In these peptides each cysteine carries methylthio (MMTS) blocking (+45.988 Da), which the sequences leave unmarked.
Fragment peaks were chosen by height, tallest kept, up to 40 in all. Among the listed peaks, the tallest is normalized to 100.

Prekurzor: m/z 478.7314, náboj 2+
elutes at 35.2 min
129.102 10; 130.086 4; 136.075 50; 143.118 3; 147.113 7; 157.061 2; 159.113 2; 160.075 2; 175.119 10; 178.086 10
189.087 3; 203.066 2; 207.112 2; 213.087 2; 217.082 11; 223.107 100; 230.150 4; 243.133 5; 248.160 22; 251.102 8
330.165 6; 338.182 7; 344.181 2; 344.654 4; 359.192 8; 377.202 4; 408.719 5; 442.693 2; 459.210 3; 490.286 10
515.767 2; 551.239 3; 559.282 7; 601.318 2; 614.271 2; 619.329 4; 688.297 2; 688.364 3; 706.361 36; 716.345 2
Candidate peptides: {"SYSELETK": 0.99}
Modified residues: none
Formula: C41H65N9O17
Intensity explained: 80%
Backbone bonds with an ion: 6 of 7
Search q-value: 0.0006
From protein: C2 domain-containing protein (AXG93_879s1070, A0A176WS12)
Organism: Marchantia polymorpha
Stretches of unproven order: S1-Y2
Annotated peaks: 223.107 -> a2; 136.075 -> Imm-Y; 706.361 -> y6; 248.160 -> y2; 217.082 -> int(SE); 129.102 -> y1-H2O; 490.286 -> y4; 359.192 -> y3-H2O; 251.102 -> b2; 147.113 -> y1; 330.165 -> int(SEL); 243.133 -> int(EL); 377.202 -> y3; 230.150 -> y2-H2O; 619.329 -> y5; 130.086 -> y1-NH3; 459.210 -> int(SELE); 189.087 -> int(SE-CO); 601.318 -> y5-H2O; 344.181 -> int(LET)

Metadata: Taxon: Marchantia polymorpha. Peptides were produced with trypsin as the protease. Mass spectrometer Orbitrap Exploris 480, fragmentation HCD.